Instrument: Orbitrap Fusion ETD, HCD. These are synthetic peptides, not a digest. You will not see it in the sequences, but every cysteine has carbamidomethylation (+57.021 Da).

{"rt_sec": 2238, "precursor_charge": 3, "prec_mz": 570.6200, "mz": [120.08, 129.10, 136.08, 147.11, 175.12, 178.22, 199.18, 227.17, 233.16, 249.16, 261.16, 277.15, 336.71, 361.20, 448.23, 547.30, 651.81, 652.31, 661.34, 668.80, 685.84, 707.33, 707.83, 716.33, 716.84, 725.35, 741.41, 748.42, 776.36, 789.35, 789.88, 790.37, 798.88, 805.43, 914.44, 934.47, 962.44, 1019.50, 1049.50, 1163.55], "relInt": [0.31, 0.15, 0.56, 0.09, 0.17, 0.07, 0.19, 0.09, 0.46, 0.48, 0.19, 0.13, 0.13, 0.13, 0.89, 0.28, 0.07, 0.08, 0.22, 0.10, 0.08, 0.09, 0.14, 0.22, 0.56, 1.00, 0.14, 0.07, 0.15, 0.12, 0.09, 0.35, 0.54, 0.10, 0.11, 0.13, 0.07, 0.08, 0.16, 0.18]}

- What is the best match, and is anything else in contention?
  LFIRSMGEDNVSWR
Reliability: near certain, 99%

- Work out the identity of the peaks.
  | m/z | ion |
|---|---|
| 120.08 | imm F |
| 175.12 | y1 |
| 233.16 | a2 |
| 261.16 | b2 |
| 361.20 | y2 |
| 448.23 | y3 |
| 547.30 | y4 |
| 661.34 | y5 |
| 668.80 | y11^2+ |
| 716.33 | y12-H2O^2+ |
| 716.84 | y12-NH3^2+ |
| 725.35 | y12^2+ |
| 748.42 | b6 |
| 776.36 | y6 |
| 789.88 | y13-H2O^2+ |
| 790.37 | y13-NH3^2+ |
| 798.88 | y13^2+ |
| 805.43 | b7 |
| 934.47 | b8 |
| 962.44 | y8 |
| 1049.50 | b9 |
| 1163.55 | b10 |